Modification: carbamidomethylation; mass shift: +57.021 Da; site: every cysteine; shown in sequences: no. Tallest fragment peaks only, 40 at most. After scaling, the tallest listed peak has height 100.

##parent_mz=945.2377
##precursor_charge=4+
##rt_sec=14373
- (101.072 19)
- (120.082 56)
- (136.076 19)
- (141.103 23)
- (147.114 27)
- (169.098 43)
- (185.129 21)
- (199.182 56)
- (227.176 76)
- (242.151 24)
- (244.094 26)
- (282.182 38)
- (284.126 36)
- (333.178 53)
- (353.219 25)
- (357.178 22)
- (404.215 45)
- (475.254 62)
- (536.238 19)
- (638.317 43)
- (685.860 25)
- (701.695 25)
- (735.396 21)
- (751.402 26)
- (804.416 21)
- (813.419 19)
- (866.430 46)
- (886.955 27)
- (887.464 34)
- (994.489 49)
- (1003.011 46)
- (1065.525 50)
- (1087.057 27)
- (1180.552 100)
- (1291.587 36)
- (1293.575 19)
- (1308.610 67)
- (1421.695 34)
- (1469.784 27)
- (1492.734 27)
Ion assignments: y1 +K = 147.114, y3 +GE = 333.178, y4 +A = 404.215, y5 +A = 475.254, y6 +Y = 638.317, y7 +L = 751.402, y8 +D = 866.430, y9 +Q = 994.489, y10 +A = 1065.525, y11 +D = 1180.552, y12 +Q = 1308.610, y13 +L = 1421.695, y14 +A = 1492.734, y17²⁺ +PAL = 887.464, b2 +IL = 227.176, b12²⁺ = 685.860, b13 +V = 1469.784, b13²⁺ = 735.396, b18²⁺ = 1003.011, b20²⁺ +PA = 1087.057, y12-NH3 = 1291.587, b15-H2O²⁺ = 813.419, b16-H2O²⁺ = 886.955, a2 = 199.182, internal PA-CO = 141.103, internal PA = 169.098, internal AL = 185.129, internal LQ = 242.151, internal QD = 244.094, internal PAL = 282.182, internal DPA = 284.126, internal PALA = 353.219, internal LQD = 357.178, imm. Q = 101.072, imm. F = 120.082, imm. Y = 136.076
Top candidate: ILVCLLQGSRDDVSSFVDPALALQDAQDLYAAGEK - 0.99
Backbone bonds with an ion: 18 of 34; Protein's organism: Homo sapiens; Precursor neutral mass: 3776.922 Da; Residues whose order the peaks leave open: V3-D12, S14-D18, P19-A20, G33-E34

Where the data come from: Species of origin: Homo sapiens. Conditions of this sample: material: cell line; clinical group: cervical cancer; strain: ME180C13. The enzyme used for digestion was trypsin. Fragmentation | HCD.